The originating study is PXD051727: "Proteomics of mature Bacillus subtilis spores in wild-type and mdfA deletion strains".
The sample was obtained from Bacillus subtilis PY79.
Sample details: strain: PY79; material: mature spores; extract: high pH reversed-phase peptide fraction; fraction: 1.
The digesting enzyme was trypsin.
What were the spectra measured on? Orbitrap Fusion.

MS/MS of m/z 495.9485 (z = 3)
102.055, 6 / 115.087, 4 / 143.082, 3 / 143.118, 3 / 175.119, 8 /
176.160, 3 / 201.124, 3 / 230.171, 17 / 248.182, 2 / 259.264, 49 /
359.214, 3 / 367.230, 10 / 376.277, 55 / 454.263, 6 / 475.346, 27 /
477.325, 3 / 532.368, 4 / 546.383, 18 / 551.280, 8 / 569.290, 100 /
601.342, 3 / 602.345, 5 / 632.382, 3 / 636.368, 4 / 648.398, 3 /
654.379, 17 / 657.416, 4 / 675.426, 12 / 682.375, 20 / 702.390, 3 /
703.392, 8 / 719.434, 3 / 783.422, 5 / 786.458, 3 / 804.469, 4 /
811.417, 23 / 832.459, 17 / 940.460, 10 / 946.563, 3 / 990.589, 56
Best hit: (tmt)-HSDIEEAVK(tmt)
P(correct): 0.99
Theoretical neutral mass: 1484.8241 Da
Error: -0.3 ppm
Cleavages seen: 8 of 8
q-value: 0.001
From protein: Spore coat protein G (cotG, P39801)
Position in protein: 6-14
Protein's organism: Bacillus subtilis
Neutral mass: 1484.824 Da
Order not shown by the fragments: none
Annotation:
  376.28 y_1 +K(tmt)
  475.35 y_2 +V
  546.38 y_3 +A
  675.43 y_4 +E
  804.47 y_5 +E
  367.23 b_1 +(tmt)-H
  454.26 b_2 +S
  569.29 b_3 +D
  682.38 b_4 +I
  811.42 b_5 +E
  940.46 b_6 +E
  657.42 y_4-H2O
  786.46 y_5-H2O
  551.28 b_3-H2O
  654.38 a_4
  783.42 a_5
  102.06 immonium E
  230.17 tag ion